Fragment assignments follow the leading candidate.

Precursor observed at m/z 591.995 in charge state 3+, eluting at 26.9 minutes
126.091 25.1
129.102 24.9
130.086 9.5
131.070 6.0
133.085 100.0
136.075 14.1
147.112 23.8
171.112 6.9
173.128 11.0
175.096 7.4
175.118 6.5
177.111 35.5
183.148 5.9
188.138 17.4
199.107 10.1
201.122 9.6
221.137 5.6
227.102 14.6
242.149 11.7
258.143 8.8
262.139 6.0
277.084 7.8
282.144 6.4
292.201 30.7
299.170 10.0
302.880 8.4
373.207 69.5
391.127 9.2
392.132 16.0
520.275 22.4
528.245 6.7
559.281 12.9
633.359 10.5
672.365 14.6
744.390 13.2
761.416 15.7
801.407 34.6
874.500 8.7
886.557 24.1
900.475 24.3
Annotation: y1-H2O 129.102; y1-NH3 130.086; y1 147.112; int GI 171.112; a2 188.138; b2-NH3 199.107; int PE 227.102; int IQ 242.149; y2-H2O 258.143; y3 373.207; y4 520.275; b6 559.281; y5 633.359; b7 672.365; y6-NH3 744.390; y6 761.416; b8 801.407; y7 874.500; b9 900.475
Peptide call: KSQASGIEVIQLFPEK
Confidence in the match: very high, 99%
Modified residues: none; Theoretical neutral mass: 1772.9672 Da; Cleavages seen: 9 of 15; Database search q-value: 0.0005; Protein match: Apoptosis-inducing factor 1, mitochondrial (Aifm1, Q9Z0X1); Location: 321-336; Precursor neutral mass: 1772.963 Da

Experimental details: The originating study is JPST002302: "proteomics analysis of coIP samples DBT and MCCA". Species sampled: Mus musculus. Sample conditions: treatment: anti-DBT antibody pull-down. Proteins were cut into peptides with trypsin. Peptides were fragmented with HCD and the spectra were recorded on Q Exactive.